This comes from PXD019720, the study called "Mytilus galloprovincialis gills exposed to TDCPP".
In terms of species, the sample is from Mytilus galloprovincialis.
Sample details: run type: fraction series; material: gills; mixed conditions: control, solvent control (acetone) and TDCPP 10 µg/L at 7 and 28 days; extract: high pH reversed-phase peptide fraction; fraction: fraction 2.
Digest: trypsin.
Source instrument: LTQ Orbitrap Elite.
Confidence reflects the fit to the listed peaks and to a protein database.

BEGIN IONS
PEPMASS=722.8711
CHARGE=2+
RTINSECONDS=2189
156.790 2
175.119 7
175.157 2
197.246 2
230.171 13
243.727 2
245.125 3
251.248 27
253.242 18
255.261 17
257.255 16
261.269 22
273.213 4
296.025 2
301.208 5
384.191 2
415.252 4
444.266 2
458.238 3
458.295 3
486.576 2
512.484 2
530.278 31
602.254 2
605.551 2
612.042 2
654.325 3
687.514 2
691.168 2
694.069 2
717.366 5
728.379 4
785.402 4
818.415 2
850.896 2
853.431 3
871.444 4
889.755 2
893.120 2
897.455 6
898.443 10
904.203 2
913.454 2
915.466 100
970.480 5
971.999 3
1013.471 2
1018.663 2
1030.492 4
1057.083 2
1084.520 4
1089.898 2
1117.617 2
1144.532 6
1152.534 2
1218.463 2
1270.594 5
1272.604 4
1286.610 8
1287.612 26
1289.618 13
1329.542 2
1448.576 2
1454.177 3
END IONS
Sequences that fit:
  (tmt)-ANDPTGQGNVSR | very high
Mods: a TMT 6/10/11-plex tag on the N-terminus
Molecular formula: C55[13C]4H98N19[15N]O22
Calculated monoisotopic mass: 1443.7269 Da
Backbone bonds with an ion: 10 of 11
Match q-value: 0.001
Source protein: EF-hand domain-containing protein (MGAL_10B057750, A0A8B6FD99)
Neutral mass: 1443.728 Da
Marked peaks:
| m/z | ion |
|---|---|
| 175.12 | y1 |
| 230.17 | cleaved tag |
| 245.13 | y2-NH3 |
| 273.21 | a1 |
| 301.21 | b1 |
| 384.19 | internal PTGQ |
| 415.25 | b2 |
| 458.24 | y9 2+ |
| 530.28 | b3 |
| 717.37 | y7 |
| 728.38 | b5 |
| 785.40 | b6 |
| 818.42 | y8 |
| 897.46 | y9-H2O |
| 898.44 | y9-NH3 |
| 913.45 | b7 |
| 915.47 | y9 |
| 970.48 | b8 |
| 1013.47 | y10-NH3 |
| 1030.49 | y10 |
| 1084.52 | b9 |
| 1144.53 | y11 |